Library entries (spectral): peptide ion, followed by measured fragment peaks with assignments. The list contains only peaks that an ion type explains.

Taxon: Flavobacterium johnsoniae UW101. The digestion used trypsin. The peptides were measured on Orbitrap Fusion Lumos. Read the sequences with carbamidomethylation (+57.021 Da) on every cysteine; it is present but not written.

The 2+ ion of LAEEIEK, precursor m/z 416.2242
102.054 [8] <immonium E>
129.101 [31] <y1-H2O+>
130.085 [14] <y1-NH3+>
147.112 [26] <y1+>
157.133 [91] <a2+>
173.091 [10] <int AE-CO>
185.127 [38] <b2+>
201.086 [34] <int AE>
215.138 [6] <int EI-CO>
231.097 [6] <int EE-CO>
241.080 [6] <int EE-H2O>
243.133 [17] <int EI>
258.143 [44] <y2-H2O+>
259.091 [30] <int EE>
276.154 [50] <y2+>
330.128 [52] <int AEE>
354.164 [13] <int EEI-H2O>
372.175 [10] <int EEI>
389.237 [32] <y3+>
443.211 [12] <b4+>
500.269 [11] <y4-H2O+>
518.279 [25] <y4+>
629.311 [21] <y5-H2O+>
647.321 [55] <y5+>
718.357 [100] <y6+>
Confidence: firm, 99%

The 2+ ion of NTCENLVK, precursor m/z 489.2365
129.101 [54] <y1-H2O+>
130.085 [48] <y1-NH3+>
133.042 [20] <immonium C(cam)>
147.112 [82] <y1+>
188.102 [53] <a2+>
198.086 [10] <b2-H2O+>
216.096 [36] <b2+>
246.180 [47] <y2+>
290.080 [16] <int CE>
357.175 [17] <int ENL>
359.263 [14] <y3+>
381.692 [10] <y6++>
404.121 [42] <int CEN>
473.305 [29] <y4+>
480.727 [18] <prec-NH3++>
517.205 [32] <int CENL>
584.337 [16] <y5-H2O+>
601.200 [12] <b5-H2O+>
602.186 [11] <b5-NH3+>
602.347 [63] <y5+>
714.282 [14] <b6-H2O+>
715.269 [14] <b6-NH3+>
745.353 [10] <y6-NH3+>
762.377 [100] <y6+>
863.423 [17] <y7+>
Confidence: firm, 99%

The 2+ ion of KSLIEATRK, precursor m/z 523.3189
101.106 [10] <a1+>
129.101 [100] <y1-H2O+>
130.085 [37] <y1-NH3+>
147.112 [48] <y1+>
198.122 [14] <b2-H2O+>
216.133 [16] <b2+>
475.297 [17] <y4+>
514.314 [15] <prec-H2O++>
514.809 [25] <prec-NH3++>
604.339 [31] <y5+>
717.424 [28] <y6+>
830.505 [34] <y7+>
917.534 [55] <y8+>
Confidence: firm, 99%

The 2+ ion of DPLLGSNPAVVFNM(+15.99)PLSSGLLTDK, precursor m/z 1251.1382
169.096 [11] <int PA>
183.148 [16] <int PL-CO>
199.180 [13] <int LL-CO>
211.143 [24] <int PL>
213.086 [29] <b2+>
227.174 [16] <int LL>
262.138 [13] <y2+>
268.164 [20] <int PAV>
298.174 [12] <a3+>
308.159 [25] <b3-H2O+>
324.227 [14] <int PLL>
326.170 [100] <b3+>
363.186 [21] <y3+>
367.232 [10] <int PAVV>
381.249 [10] <int PLLG>
439.253 [32] <b4+>
476.269 [22] <y4+>
496.274 [28] <b5+>
555.310 [8] <a6+>
565.295 [12] <b6-H2O+>
582.325 [9] <int PLLGSN>
583.306 [16] <b6+>
646.373 [20] <y6+>
679.334 [8] <b7-H2O+>
697.348 [13] <b7+>
733.406 [22] <y7+>
820.436 [38] <y8+>
964.507 [10] <b10+>
1012.556 [10] <y10-H2O+>
1030.572 [82] <y10+>
1113.606 [27] <y11-CH4SO+>
1227.644 [18] <y12-CH4SO+>
1374.717 [32] <y13-CH4SO+>
1438.721 [17] <y13+>
1473.788 [27] <y14-CH4SO+>
1572.851 [10] <y15-CH4SO+>
1740.941 [24] <y17-CH4SO+>
Confidence: firm, 99%